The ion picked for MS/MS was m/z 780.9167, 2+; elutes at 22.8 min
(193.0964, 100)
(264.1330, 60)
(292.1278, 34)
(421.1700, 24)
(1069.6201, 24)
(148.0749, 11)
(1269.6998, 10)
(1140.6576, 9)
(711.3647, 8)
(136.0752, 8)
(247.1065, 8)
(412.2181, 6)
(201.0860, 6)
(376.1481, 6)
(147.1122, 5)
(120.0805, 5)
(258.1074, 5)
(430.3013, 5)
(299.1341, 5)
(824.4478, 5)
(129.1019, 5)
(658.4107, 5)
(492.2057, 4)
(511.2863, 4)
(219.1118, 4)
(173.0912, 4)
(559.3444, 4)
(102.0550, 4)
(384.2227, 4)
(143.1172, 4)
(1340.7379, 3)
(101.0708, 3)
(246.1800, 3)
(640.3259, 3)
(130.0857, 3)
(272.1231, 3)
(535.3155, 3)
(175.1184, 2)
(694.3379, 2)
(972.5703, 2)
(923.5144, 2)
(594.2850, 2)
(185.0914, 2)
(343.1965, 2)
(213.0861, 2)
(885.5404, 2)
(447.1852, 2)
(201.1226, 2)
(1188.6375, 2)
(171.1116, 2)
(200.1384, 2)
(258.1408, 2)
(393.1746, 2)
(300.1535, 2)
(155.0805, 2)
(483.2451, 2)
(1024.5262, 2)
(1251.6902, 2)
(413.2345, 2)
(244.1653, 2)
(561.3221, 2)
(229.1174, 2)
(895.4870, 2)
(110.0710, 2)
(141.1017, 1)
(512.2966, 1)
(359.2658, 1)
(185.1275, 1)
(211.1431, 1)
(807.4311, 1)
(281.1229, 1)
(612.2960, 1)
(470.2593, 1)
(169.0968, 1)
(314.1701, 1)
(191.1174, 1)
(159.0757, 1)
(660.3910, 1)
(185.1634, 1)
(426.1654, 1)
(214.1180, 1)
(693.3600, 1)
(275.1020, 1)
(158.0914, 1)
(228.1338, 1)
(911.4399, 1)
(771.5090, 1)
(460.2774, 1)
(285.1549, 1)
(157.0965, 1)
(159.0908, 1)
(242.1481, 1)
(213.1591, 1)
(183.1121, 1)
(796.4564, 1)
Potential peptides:
* (+57.02)-YAEAPSNIVEALVK (85%)
Modified residues: carbamidomethylation on the N-terminus
Monoisotopic mass: 1559.8195 Da
Bond coverage: 12 of 13
Precursor neutral mass: 1559.819 Da
Stretches of unproven order: N7-I8
Peaks accounted for: 102.0550 = imm E; 129.1019 = y1-H2O; 130.0857 = y1-NH3; 136.0752 = imm Y; 141.1017 = internal-AP-CO; 147.1122 = y1; 157.0965 = internal-PS-CO; 169.0968 = internal-AP; 173.0912 = internal-AE-CO; 185.0914 = internal-PS; 185.1275 = internal-AL; 185.1634 = internal-IV-CO; 193.0964 = a1; 200.1384 = internal-NI-CO; 201.0860 = internal-AE; 201.1226 = internal-VE-CO; 213.1591 = internal-IV; 228.1338 = internal-NI; 229.1174 = internal-VE; 246.1800 = y2; 264.1330 = a2; 272.1231 = internal-AEA; 281.1229 = internal-PSN-H2O; 292.1278 = b2; 299.1341 = internal-PSN; 300.1535 = internal-VEA; 314.1701 = internal-EAL; 359.2658 = y3; 393.1746 = a3; 412.2181 = internal-PSNI; 413.2345 = internal-IVEA; 421.1700 = b3; 430.3013 = y4; 492.2057 = b4; 511.2863 = internal-PSNIV; 535.3155 = y10++; 559.3444 = y5; 640.3259 = internal-PSNIVE; 658.4107 = y6; 885.5404 = y8; 972.5703 = y9; 1069.6201 = y10; 1140.6576 = y11; 1251.6902 = y12-H2O; 1269.6998 = y12; 1340.7379 = y13

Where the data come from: Protease: trypsin. Fragment spectra were generated by HCD and measured on Q Exactive HF.